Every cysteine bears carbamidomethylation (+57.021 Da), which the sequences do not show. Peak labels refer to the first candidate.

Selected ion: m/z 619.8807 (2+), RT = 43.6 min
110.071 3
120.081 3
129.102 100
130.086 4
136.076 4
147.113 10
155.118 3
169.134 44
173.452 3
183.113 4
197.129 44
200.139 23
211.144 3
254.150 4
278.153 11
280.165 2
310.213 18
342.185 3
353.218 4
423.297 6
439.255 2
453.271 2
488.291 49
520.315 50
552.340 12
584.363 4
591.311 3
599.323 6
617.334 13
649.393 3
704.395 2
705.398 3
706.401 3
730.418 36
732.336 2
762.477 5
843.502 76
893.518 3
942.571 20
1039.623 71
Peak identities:
129.102 → y1-H2O
130.086 → y1-NH3
147.113 → y1
169.134 → PV-CO internal
183.113 → b2-NH3
197.129 → PV internal
200.139 → b2
211.144 → PI internal
278.153 → y2
280.165 → b3-NH3
310.213 → PVI internal
342.185 → PIM internal
423.297 → PVIL internal
453.271 → ILEP internal
488.291 → y4
520.315 → y9++
552.340 → PVILE internal
584.363 → y10++
599.323 → y5-H2O
617.334 → y5
649.393 → PVILEP internal
730.418 → y6
843.502 → y7
942.571 → y8
1039.623 → y9
Leading candidate: AKPVILEPIMK
Match confidence: 0.99
Molecular formula: C58H103N13O14S
Monoisotopic mass: 1237.7468 Da
Error: +0.0 ppm
Bonds covered: 9 of 10
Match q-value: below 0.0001
Protein's organism: Sulfurospirillum multivorans
Precursor neutral mass: 1237.747 Da
Order taken from the database: P8-I9

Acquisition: The study's record names Sulfurospirillum multivorans and Sulfurospirillum cavolei NBRC 109482. The sample: material: cells; extract: crude extract, short SDS gel cleanup. The peptides result from digestion with trypsin. Acquisition: HCD on Orbitrap Fusion.